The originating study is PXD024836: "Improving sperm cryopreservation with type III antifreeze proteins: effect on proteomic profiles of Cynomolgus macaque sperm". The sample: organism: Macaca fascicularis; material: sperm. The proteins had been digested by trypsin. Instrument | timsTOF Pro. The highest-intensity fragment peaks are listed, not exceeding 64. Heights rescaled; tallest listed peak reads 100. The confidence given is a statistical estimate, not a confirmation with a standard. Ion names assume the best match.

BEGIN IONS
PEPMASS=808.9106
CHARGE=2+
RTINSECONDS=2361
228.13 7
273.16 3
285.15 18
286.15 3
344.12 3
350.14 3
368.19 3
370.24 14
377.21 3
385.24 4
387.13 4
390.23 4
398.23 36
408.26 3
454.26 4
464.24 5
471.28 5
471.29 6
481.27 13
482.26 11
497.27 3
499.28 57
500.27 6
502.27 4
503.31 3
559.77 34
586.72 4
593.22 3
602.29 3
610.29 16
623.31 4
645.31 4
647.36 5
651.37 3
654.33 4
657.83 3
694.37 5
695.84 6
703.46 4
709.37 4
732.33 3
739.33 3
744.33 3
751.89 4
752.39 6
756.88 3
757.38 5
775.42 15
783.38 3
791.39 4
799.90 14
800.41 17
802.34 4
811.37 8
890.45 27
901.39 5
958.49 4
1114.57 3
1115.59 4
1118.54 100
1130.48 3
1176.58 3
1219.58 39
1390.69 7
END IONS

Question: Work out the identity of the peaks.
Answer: y4 (390.23), y5 +L (503.31), y8 +QGS (775.42), y9 +D (890.45), y11 +PM (1118.54), y11^2 (559.77), y12 +T (1219.58), y12^2 (610.29), y15^2 +LGL (751.89), b2 +NL (228.13), b3 +G (285.15), b4 +L (398.23), b5 +T (499.28), y13-H2O^2 (657.83), b5-H2O (481.27), b5-NH3 (482.26), a4 (370.24), precursor-H2O^2 (799.90), PMD internal (344.12), LGLT internal (385.24), y15^2 isotope (752.39)

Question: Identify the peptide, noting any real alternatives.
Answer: NLGLTPMDQGSLTAAK [99%]